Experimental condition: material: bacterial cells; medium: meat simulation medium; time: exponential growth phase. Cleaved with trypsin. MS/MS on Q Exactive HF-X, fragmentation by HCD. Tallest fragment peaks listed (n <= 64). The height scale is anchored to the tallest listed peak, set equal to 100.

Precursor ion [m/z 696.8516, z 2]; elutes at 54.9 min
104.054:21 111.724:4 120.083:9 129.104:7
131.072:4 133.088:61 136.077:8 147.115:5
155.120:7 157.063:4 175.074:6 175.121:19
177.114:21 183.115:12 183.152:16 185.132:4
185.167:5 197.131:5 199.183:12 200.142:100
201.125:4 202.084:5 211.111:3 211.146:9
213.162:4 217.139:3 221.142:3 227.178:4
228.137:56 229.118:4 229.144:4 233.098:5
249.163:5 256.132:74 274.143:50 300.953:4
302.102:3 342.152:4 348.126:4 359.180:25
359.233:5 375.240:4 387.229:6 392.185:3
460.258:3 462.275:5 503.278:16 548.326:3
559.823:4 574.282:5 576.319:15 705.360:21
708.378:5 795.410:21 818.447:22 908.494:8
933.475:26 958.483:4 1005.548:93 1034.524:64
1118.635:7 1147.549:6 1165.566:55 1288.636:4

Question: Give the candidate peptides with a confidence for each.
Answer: NLMTDLENSSLR (confidence 0.99)

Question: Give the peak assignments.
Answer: {"y1": 175.121, "y3": 375.240, "y4": 462.275, "y5": 576.319, "y6": 705.360, "y7": 818.447, "y8": 933.475, "y9": 1034.524, "y10": 1165.566, "b2": 228.137, "b3": 359.180, "y10-H2O": 1147.549, "y10-H2O^2+": 574.282, "b2-NH3": 211.111, "b3-NH3": 342.152, "a2": 200.142, "internal-SS-H2O": 157.063, "internal-SS": 175.074, "internal-SL-H2O": 183.115, "internal-SL": 201.125, "internal-NS": 202.084, "internal-MT": 233.098, "internal-MTD": 348.126, "M immonium": 104.054}

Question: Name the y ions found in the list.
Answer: y1, y3, y4, y5, y6, y7, y8, y9 and y10.